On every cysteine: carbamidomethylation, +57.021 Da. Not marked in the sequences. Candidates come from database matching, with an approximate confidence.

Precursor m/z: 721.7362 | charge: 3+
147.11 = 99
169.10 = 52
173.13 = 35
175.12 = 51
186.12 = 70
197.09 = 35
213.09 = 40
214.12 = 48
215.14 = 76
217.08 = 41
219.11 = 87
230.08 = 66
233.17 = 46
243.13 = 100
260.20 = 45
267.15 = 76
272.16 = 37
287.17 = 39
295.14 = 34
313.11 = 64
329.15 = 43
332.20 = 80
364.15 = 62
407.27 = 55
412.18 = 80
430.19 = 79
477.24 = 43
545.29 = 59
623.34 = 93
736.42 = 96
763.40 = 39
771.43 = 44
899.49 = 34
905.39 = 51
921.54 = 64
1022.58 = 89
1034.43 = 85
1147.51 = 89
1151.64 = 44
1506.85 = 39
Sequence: VNDTVKIELETGKITDFIK
Match confidence: 99%
Also possible: -
Theoretical neutral mass: 2162.1835 Da | Error: +1.5 ppm | Explained intensity: 60% | Taxon: Madurella mycetomatis | Neutral mass: 2162.187 Da
Peak annotations:
y1	147.11
a2	186.12
b2-NH3	197.09
b2	214.12
internal IT	215.14
internal DT	217.08
internal ND	230.08
internal IE	243.13
y2	260.20
internal TGK	287.17
b3	329.15
internal TDF	364.15
y3	407.27
b4-H2O	412.18
b4	430.19
internal ITDF	477.24
y5	623.34
y6	736.42
b8	899.49
y8	921.54
y9	1022.58
y10	1151.64
y13	1506.85

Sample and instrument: Source organism: Madurella mycetomatis. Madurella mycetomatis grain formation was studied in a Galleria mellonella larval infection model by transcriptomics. The sample: strain: MM55; material: mycelia; treatment: iron limitation; time: 7 days; medium: iron-deplete yeast nitrogen base with glucose and glutamine, pH 6.5; extract: SDS lysate, FASP tryptic digest. Enzyme: trypsin. Fragmentation was carried out by HCD, with Q Exactive as the instrument.